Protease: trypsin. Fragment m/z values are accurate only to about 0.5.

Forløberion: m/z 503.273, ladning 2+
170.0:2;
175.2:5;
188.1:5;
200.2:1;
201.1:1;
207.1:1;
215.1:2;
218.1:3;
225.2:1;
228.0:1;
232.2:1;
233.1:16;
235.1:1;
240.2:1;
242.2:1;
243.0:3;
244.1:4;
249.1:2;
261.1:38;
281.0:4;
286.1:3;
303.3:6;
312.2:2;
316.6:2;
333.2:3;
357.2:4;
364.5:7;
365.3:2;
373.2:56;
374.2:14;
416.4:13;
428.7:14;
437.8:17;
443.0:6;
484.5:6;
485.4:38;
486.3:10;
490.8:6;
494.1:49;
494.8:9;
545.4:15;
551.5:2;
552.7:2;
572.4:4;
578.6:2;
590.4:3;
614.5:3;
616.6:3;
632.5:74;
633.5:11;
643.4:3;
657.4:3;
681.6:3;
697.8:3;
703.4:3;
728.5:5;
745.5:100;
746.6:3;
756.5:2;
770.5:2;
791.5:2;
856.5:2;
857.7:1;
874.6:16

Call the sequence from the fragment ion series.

Neutral mass 1004.531 Da (precursor m/z 503.273, 2+).

Start at 19.018 (water plus a proton) and follow the y series from the C-terminus:
y1 175.2: +156.2 = R
y2 303.3: +128.1 = K/Q
y3 416.4: +113.1 = L/I
y4 545.4: +129.0 = E
y5 632.5: +87.1 = S
y6 745.5: +113.0 = L/I
y7 874.6: +129.1 = E
Remaining mass between the last y ion and MH+: 130.9 = M

b series, N-terminal residue first, counted from a proton (1.007):
b2 261.1: +260.1 = possibly E + M, or F + L/I, or L/I + M(+15.99), or P + Y (order not shown)
b3 374.2: +113.1 = L/I
b5 590.4: +216.2 = possibly C + L/I, or D + T, or E + S (order not shown)
b6 703.4: +113.0 = L/I
Final b -> MH+ less water: 284.1 = possibly F + H, or H + M(+15.99), or K/Q + R (order not shown)

The peptide MELSEIKR is the match, with a theoretical mass of 1004.532 Da. The ladders do not distinguish L from I or K from Q.

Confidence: 0.99
Assignments: 745.5: y6, 632.5: y5, 373.2: y6++, 494.1: p-H2O++, 261.1: b2, 437.8: y7++, 874.6: y7, 233.1: a2, 545.4: y4, 374.2: b3, 428.7: y7-H2O++, 416.4: y3, 633.5: y5 M+1, 303.3: y2, 175.2: y1, 728.5: y6-NH3, 572.4: b5-H2O, 703.4: b6, 243.0: b2-H2O, 590.4: b5, 614.5: y5-H2O, 746.6: y6 M+1